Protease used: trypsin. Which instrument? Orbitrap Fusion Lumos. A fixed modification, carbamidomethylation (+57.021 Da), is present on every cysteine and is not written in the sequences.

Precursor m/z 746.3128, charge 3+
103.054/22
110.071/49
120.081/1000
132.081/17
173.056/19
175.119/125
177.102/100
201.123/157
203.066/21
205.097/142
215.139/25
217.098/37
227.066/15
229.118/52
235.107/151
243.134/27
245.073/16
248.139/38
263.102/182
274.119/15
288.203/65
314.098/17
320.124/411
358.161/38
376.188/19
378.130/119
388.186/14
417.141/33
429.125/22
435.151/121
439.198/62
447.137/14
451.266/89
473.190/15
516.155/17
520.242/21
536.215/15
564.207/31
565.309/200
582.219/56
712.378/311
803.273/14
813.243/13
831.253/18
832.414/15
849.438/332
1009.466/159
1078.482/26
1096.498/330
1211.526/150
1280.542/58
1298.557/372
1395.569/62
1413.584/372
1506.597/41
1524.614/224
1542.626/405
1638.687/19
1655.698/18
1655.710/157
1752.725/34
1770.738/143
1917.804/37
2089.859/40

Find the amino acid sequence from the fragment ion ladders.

For the precursor at m/z 746.3128 in charge state 3+, the neutral mass is 2235.917 Da.

y series, read from the C-terminus, starting from water plus a proton (19.018):
y1 175.119: +156.101 = R
y2 288.203: +113.084 = L/I
y3 451.266: +163.063 = Y
y4 565.309: +114.043 = N
y5 712.378: +147.069 = F
y6 849.438: +137.060 = H
y7 1009.466: +160.028 = C(+57.02)
y8 1096.498: +87.032 = S
y9 1211.526: +115.028 = D
y10 1298.557: +87.031 = S
y11 1413.584: +115.027 = D
y12 1542.626: +129.042 = E
y13 1655.710: +113.084 = L/I
y14 1770.738: +115.028 = D
y15 1917.804: +147.066 = F
y17 2089.859: +172.055 = a gap consistent with D + G
Mass difference, last y ion to MH+: 147.06 = F

b ladder as read from the N-terminus, with a proton (1.007) as the base:
b2 205.097: +204.090 = a gap consistent with F + G
b3 320.124: +115.027 = D
b5 582.219: +262.095 = a gap consistent with D + F, or M + M

The complement of y 2089.859 lies 57.02 from b 205.097: G

The peptide FGDFDIEDSDSCHFNYLR is the match, with a theoretical mass of 2235.917 Da. The masses do not tell L from I, so that choice is not read from the ladders.

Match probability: 99%
Assigned peaks: 110.071: Imm-H | 120.081: Imm-F | 173.056: int GD | 175.119: y1 | 177.102: a2 | 201.123: int DI-CO | 203.066: int DS | 205.097: b2 | 215.139: int IE-CO | 229.118: int DI | 235.107: int DF-CO | 243.134: int IE | 263.102: int DF | 288.203: y2 | 320.124: b3 | 358.161: int DIE | 376.188: int FDI | 378.130: int DFD | 435.151: int GDFD | 447.137: int EDSD | 451.266: y3 | 473.190: int DIED | 564.207: b5-H2O | 565.309: y4 | 582.219: b5 | 712.378: y5 | 832.414: y6-NH3 | 849.438: y6 | 1009.466: y7 | 1078.482: y8-H2O | 1096.498: y8 | 1211.526: y9 | 1280.542: y10-H2O | 1298.557: y10 | 1395.569: y11-H2O | 1413.584: y11 | 1524.614: y12-H2O | 1542.626: y12 | 1638.687: y13-NH3 | 1655.710: y13 | 1752.725: y14-H2O | 1770.738: y14 | 1917.804: y15 | 2089.859: y17